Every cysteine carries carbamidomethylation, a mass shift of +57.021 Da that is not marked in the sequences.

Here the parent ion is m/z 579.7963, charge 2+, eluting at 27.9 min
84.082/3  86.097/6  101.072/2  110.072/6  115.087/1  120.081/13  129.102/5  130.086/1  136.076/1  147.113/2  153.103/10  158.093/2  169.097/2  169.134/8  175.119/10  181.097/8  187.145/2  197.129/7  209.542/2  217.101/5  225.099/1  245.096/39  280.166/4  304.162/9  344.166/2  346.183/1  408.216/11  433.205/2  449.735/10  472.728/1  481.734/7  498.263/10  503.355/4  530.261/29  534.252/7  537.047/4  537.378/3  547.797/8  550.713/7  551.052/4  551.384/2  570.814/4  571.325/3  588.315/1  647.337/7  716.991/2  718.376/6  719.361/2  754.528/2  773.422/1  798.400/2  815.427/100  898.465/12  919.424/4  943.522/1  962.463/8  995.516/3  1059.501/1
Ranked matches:
* VPM[Oxidation]PALTEER - firm
Modifications: oxidation on M3
Chemical formula: C49H83N13O17S
Monoisotopic mass: 1157.5751 Da
Precursor mass error: +2.6 ppm
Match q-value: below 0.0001
Stretches of unproven order: none
Matched peaks:
84.082/3(?)  86.097/6(immonium L/I)  101.072/2(?)  110.072/6(?)  115.087/1(?)  120.081/13(?)  129.102/5(?)  130.086/1(?)  136.076/1(?)  147.113/2(?)  153.103/10(?)  158.093/2(y1-NH3)  169.097/2(internal PA)  169.134/8(a2)  175.119/10(y1)  181.097/8(?)  187.145/2(?)  197.129/7(b2)  209.542/2(?)  217.101/5(internal PM[Oxidation]-CO)  225.099/1(?)  245.096/39(internal PM[Oxidation])  280.166/4(b3-CH4SO)  304.162/9(y2)  344.166/2(b3)  346.183/1(?)  408.216/11(y7^2+)  433.205/2(y3)  449.735/10(y8-CH4SO^2+)  472.728/1(y8-H2O^2+)  481.734/7(y8^2+)  498.263/10(y9-CH4SO^2+)  503.355/4(?)  530.261/29(y9^2+)  534.252/7(y4)  537.047/4(?)  537.378/3(?)  547.797/8(p-CH4SO^2+)  550.713/7(?)  551.052/4(?)  551.384/2(?)  570.814/4(?)  571.325/3(?)  588.315/1(?)  647.337/7(y5)  716.991/2(?)  718.376/6(y6)  719.361/2(?)  754.528/2(?)  773.422/1(?)  798.400/2(y7-NH3)  815.427/100(y7)  898.465/12(y8-CH4SO)  919.424/4(?)  943.522/1(?)  962.463/8(y8)  995.516/3(y9-CH4SO)  1059.501/1(?)

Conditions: Sampled organism(s): Burkholderia sp. H5.7(2011). The sample: strain: SRS-46; genome: SAMN08567954; material: cells; treatment: untreated (no uranium); dose: 0 µM uranium; time: 1 day; medium: 4 M medium with 0.04% yeast extract. The protein sample was treated with trypsin for digestion. Mass spectrometer used: Q Exactive.